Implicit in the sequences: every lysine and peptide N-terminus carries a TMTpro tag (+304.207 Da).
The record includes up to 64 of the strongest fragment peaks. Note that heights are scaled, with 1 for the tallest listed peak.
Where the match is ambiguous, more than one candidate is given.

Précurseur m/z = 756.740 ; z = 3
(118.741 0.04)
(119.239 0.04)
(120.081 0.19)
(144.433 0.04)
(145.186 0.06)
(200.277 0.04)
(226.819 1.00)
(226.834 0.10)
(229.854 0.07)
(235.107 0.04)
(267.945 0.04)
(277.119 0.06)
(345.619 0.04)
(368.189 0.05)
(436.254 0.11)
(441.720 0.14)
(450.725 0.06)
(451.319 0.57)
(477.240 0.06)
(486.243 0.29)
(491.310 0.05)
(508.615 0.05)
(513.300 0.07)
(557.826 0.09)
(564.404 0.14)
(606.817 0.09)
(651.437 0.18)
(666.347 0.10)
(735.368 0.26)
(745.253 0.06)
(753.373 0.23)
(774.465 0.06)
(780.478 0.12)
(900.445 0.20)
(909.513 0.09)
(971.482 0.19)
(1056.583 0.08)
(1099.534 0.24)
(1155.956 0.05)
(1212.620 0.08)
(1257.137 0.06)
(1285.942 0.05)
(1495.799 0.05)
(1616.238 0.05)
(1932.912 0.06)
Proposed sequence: MTESFAQLFEESLK - 99%
Molecular formula: C90[13C]14H164N18[15N]4O31S
Calculated mass: 2267.2005 Da
Intensity explained: 50%
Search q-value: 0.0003
Order not shown by the fragments: T2-E3
Marked peaks:
mz,ion
451.319,y1
564.404,y2
651.437,y3
780.478,y4
909.513,y5
1056.583,y6
436.254,b1
666.347,b3
753.373,b4
900.445,b5
971.482,b6
1099.534,b7
1212.620,b8
735.368,b4-H2O
235.107,int(SF)
277.119,int(FE)
120.081,Imm-F

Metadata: The peptides come from proteins digested with trypsin. Instrument of acquisition: Orbitrap Fusion Lumos.